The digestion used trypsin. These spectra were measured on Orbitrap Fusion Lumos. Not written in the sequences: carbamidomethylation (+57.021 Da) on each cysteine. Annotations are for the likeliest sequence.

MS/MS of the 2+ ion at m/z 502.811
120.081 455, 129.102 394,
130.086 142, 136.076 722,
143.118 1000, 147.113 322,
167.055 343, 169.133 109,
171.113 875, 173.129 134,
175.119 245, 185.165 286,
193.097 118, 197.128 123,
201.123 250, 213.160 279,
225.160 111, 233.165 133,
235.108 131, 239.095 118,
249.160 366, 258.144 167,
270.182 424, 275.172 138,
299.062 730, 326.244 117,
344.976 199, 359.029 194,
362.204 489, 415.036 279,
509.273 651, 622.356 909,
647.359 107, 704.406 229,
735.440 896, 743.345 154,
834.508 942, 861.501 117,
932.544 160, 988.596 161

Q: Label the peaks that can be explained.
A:
ion	m/z
y1 +K	147.113
y2 +Q	275.172
y3 +S	362.204
y4 +F	509.273
y5 +L	622.356
y6 +L	735.440
y7 +V	834.508
b2 +AV	171.113
b3 +V	270.182
y1-H2O	129.102
y1-NH3	130.086
y2-NH3	258.144
a2	143.118
int VL-CO	185.165
int VL	213.160
int FS	235.108
int VLL	326.244
Imm-F	120.081

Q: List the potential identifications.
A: AVVLLFSQK (99%)